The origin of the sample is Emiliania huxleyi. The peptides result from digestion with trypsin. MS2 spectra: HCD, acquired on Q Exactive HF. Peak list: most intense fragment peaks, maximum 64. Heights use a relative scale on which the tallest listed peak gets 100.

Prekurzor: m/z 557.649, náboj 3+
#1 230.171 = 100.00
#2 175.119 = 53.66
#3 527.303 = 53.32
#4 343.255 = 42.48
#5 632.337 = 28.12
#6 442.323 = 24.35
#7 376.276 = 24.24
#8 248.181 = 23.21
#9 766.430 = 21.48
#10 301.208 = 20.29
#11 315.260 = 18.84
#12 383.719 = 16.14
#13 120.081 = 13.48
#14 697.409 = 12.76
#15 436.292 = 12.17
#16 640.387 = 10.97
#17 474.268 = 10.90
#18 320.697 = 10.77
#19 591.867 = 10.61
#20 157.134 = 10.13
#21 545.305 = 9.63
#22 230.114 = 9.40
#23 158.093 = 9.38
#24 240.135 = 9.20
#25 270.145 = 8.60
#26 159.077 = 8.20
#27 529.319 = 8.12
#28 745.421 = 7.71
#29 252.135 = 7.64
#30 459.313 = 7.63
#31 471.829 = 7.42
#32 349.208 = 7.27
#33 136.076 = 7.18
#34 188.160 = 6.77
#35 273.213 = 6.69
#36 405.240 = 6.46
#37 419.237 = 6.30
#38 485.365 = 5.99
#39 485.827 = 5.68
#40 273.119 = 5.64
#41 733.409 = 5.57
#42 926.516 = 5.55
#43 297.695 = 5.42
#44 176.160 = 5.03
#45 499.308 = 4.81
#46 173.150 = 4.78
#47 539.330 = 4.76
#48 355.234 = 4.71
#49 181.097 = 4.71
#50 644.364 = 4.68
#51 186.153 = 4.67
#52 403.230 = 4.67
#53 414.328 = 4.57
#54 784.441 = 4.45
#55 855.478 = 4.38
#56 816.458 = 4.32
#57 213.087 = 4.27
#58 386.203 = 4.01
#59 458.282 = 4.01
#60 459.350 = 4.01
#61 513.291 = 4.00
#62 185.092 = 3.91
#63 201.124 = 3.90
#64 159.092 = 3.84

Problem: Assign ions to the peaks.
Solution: 175.119: y1, 403.230: y3, 474.268: y4, 545.305: y5, 632.337: y6, 745.421: y7, 816.458: y8, 301.208: b1, 527.303: b3, 640.387: b4, 697.409: b5, 784.441: b6, 855.478: b7, 926.516: b8, 158.093: y1-NH3, 273.119: y2-NH3, 386.203: y3-NH3, 766.430: b6-H2O, 273.213: a1, 499.308: a3, 230.114: int SAA, 230.171: whole tag

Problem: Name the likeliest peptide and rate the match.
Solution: (tmt)-APELGSAAISAALDR - confident

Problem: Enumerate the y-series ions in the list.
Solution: y1, y3, y4, y5, y6, y7 and y8.